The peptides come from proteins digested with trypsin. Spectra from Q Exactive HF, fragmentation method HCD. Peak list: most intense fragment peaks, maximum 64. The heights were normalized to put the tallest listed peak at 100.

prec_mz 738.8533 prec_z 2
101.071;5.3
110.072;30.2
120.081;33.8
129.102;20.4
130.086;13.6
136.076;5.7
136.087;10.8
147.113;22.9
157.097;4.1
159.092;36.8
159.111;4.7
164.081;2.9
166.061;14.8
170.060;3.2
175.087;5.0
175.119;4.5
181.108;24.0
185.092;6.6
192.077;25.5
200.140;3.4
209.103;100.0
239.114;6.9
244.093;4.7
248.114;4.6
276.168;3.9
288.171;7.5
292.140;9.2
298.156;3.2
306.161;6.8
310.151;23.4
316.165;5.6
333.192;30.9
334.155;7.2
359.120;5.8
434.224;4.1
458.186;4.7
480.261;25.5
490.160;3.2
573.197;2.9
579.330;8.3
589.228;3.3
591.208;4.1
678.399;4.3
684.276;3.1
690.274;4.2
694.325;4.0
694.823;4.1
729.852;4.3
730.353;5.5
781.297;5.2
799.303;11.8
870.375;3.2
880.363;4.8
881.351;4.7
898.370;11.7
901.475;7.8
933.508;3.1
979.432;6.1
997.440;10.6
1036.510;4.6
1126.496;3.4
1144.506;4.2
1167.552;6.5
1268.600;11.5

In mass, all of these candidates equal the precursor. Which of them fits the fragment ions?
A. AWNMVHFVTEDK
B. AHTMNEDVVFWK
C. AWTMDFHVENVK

Answer B: AHTMNEDVVFWK. b and y ions matched: 1 for A, 15 for B and 1 for C.

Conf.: 0.99
Matched peaks: {"imm. H": 110.072, "imm. F": 120.081, "y1-H2O": 129.102, "y1-NH3": 130.086, "y1": 147.113, "imm. W": 159.092, "a2": 181.108, "b2": 209.103, "int HT": 239.114, "int NE": 244.093, "b3-H2O": 292.140, "int FW-CO": 306.161, "b3": 310.151, "y2-NH3": 316.165, "y2": 333.192, "int FW": 334.155, "int NED": 359.120, "int NEDV": 458.186, "y3": 480.261, "int MNED": 490.160, "y4": 579.330, "y5": 678.399, "b6": 684.276, "y11-H2O(2+)": 694.325, "y11-NH3(2+)": 694.823, "precursor-H2O(2+)": 729.852, "precursor-H2O(2+) iso1": 730.353, "b7-H2O": 781.297, "b7": 799.303, "a8": 870.375, "b8-H2O": 880.363, "b8-NH3": 881.351, "b8": 898.370, "b9-H2O": 979.432, "b9": 997.440, "y8": 1036.510, "b10-H2O": 1126.496, "b10": 1144.506, "y9": 1167.552, "y10": 1268.600}